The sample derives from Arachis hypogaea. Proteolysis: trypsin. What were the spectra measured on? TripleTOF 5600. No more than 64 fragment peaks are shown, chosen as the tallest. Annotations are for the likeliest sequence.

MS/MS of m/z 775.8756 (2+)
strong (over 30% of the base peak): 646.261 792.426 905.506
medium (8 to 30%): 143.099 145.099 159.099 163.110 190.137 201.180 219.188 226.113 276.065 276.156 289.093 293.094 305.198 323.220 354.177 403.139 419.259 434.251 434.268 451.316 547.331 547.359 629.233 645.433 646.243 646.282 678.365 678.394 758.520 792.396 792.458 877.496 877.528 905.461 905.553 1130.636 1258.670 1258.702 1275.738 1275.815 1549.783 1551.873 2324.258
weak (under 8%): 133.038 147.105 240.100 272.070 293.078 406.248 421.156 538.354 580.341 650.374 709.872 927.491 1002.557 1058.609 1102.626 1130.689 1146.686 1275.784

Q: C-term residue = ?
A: The residue is asparagine (N).

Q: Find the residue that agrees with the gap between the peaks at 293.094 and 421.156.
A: Gap of 128.062 observed, consistent with residue mass 128.059 for glutamine (Q).

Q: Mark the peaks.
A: y2 293.094; y3 421.156; y5 646.261; b1 434.251; b2 547.331; b4 792.426; b5 905.506; b6 1002.557; b7 1130.636; b8 1258.670; y2-NH3 276.065; y3-H2O 403.139; y5-NH3 629.233; a3 650.374; a7 1102.626; int PQQ 354.177

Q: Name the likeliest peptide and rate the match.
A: (+304.21)-ELMNLPQQC(+57.02)N
Conf.: 99%

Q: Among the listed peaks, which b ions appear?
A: b1, b2, b4, b5, b6, b7 and b8.